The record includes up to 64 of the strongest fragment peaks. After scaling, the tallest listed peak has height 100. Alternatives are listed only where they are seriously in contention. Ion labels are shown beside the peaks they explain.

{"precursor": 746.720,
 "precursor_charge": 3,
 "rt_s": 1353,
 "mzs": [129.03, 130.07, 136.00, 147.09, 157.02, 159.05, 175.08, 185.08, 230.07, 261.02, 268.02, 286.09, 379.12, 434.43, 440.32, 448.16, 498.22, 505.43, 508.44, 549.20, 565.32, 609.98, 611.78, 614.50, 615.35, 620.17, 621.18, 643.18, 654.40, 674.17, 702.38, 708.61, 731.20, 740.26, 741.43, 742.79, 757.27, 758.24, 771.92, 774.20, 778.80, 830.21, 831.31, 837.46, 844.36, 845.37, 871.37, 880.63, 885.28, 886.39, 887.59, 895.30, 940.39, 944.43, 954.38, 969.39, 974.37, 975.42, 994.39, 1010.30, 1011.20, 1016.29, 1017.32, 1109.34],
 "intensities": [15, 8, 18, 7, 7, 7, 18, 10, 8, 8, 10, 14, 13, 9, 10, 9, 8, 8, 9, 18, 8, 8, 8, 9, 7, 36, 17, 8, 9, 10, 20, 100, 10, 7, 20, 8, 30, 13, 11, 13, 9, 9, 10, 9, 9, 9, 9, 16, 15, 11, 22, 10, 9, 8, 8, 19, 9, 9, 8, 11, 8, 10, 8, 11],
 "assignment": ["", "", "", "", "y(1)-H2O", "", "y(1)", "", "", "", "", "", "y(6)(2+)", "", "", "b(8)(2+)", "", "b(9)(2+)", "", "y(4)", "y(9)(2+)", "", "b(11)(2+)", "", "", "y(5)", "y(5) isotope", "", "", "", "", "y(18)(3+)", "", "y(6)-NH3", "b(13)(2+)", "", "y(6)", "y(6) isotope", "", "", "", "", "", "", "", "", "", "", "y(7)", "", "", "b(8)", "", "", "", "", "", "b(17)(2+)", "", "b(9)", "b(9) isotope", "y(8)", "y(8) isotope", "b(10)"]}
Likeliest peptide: DPQVRPTTDVLMQHAFINR 99%
Molecular formula: C97H156N30O29S
Theoretical neutral mass: 2237.1375 Da
Share of listed intensity explained: 48%
Bonds covered: 11 of 18
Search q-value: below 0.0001
Taxon: Drosophila melanogaster
Observed mass: 2237.138 Da
Order not shown by the fragments: P2-T8, F16-I17

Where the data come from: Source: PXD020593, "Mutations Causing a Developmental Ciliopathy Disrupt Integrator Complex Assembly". The study covers Drosophila melanogaster and Homo sapiens. Conditions of this sample: strain: S2. The protease here was trypsin. Recorded on Orbitrap Fusion. Fragment tolerance: 0.5 m/z.